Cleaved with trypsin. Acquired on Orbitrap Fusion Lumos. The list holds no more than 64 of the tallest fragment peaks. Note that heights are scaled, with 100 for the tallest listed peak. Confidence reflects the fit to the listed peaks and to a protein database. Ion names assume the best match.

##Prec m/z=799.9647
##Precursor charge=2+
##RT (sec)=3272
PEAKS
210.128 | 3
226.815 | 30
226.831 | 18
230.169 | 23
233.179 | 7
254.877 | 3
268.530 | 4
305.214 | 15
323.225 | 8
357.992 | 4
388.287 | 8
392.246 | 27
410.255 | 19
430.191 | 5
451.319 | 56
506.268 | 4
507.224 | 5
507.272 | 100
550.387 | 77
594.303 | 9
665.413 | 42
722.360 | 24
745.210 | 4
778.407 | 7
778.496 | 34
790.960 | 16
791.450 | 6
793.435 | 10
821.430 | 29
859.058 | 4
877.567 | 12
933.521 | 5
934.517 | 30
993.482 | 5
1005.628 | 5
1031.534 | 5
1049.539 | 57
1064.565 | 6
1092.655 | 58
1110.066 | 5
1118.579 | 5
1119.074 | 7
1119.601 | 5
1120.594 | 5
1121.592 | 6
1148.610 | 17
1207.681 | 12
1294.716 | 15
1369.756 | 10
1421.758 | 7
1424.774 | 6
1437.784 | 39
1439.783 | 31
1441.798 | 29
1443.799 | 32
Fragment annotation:
- y1 +K[TMTpro], 451.319
- y2 +V, 550.387
- y3 +D, 665.413
- y4 +I, 778.496
- y5 +V, 877.567
- y6 +Q, 1005.628
- y7 +S, 1092.655
- y8 +N[Deamidated], 1207.681
- b1 +[TMTpro]-S, 392.246
- b2 +N[Deamidated], 507.272
- b3 +S, 594.303
- b4 +Q, 722.360
- b5 +V, 821.430
- b6 +I, 934.517
- b7 +D, 1049.539
- b8 +V, 1148.610
- b7-H2O, 1031.534
- a5, 793.435
- parent-H2O^2+, 790.960
- parent-NH3^2+, 791.450
- int N[Deamidated]SQV, 430.191
- intact tag, 305.214
Sequence: [TMTpro]-SN[Deamidated]SQVIDVK[TMTpro]
Est. probability: 99%
Mods: a TMTpro tag on the N-terminus, deamidation on N2 and a TMTpro tag on K9
Molecular formula: C57[13C]14H121N13[15N]4O23
Calculated mass: 1597.9172 Da
Backbone bonds with an ion: 8 of 8
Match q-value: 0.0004
Protein match: Molybdopterin oxidoreductase, iron-sulfur binding subunit (hmoA, Q6MML9)
Position in protein: 164-172
Organism: Bdellovibrio bacteriovorus